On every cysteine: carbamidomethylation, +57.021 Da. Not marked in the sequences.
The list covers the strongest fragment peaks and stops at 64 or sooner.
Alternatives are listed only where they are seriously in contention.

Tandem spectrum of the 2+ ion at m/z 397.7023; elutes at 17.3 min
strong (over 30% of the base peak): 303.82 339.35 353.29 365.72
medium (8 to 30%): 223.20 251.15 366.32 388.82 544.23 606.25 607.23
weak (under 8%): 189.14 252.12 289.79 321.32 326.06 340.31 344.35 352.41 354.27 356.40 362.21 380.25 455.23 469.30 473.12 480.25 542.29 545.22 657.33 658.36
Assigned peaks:
189.14 y2 +VA
544.23 y5 +AM[+15.9949]H
657.33 y6 +I
251.15 b2 +HI
606.25 b5 +AM[+15.9949]H
303.82 b5^2+
353.29 b6^2+ +V
455.23 y4-H2O
223.20 a2
388.82 parent-H2O^2+
545.22 y5 M+1
607.23 b5 M+1
658.36 y6 M+1
Best candidate: HIAM[+15.9949]HVA
Chance of being right: 0.99
Could also be: none
Modified residues: oxidation on M4 | Calculated mass: 793.3905 Da | Explained intensity: 66% | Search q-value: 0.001 | Observed mass: 793.390 Da | Specificity: one end was not made by the enzyme | Residues the ladder does not order: A3-H5

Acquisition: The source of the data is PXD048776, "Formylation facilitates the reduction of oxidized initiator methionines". Species of origin: Escherichia coli. Recorded for this sample: method: C18 nanoLC, Orbitrap Fusion Lumos, positive mode, DDA CID. For digestion, trypsin was used. Fragmentation | CID. Expect fragment mass errors of up to 0.5 m/z.